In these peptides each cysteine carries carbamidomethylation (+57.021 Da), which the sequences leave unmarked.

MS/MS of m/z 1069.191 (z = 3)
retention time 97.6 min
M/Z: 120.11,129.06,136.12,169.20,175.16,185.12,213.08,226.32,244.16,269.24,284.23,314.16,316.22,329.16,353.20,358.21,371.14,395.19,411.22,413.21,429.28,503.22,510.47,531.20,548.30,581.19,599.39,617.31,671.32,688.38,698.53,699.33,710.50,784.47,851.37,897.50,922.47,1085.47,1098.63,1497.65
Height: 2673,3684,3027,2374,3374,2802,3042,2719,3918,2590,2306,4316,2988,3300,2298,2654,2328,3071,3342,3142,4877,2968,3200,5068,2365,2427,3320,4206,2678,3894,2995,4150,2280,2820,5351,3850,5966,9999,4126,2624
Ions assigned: 1085.47 [y_9]; 922.47 [y_8]; 851.37 [y_7]; 429.28 [b_3]; 617.31 [y_5]; 1098.63 [y_20^2+]; 688.38 [y_6]; 897.50 [b_8]; 175.16 [y_1]; 411.22 [b_3-18]; 599.39 [b_5]; 136.12 [imm. Y]; 316.22 [b_2]; 503.22 [y_4]; 784.47 [b_7]; 671.32 [y_6-17]; 1497.65 [y_13]; 581.19 [b_5-18]; 710.50 [b_6-17]
Hits:
- EWLVAQGLIPSGECPAPDTVYAYANSLQR: 99%
Molecular formula: C143H217N37O45S
Bonds covered: 14 of 28
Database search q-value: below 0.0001
Observed mass: 3204.551 Da

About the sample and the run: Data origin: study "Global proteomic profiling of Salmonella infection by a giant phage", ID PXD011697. Experimental condition: organism: Salmonella enterica serovar Typhimurium; material: cells; medium: M9CA medium with glucose. Digestion protease: trypsin. Measured on Orbitrap Fusion Lumos. Fragment tolerance: 0.5 m/z.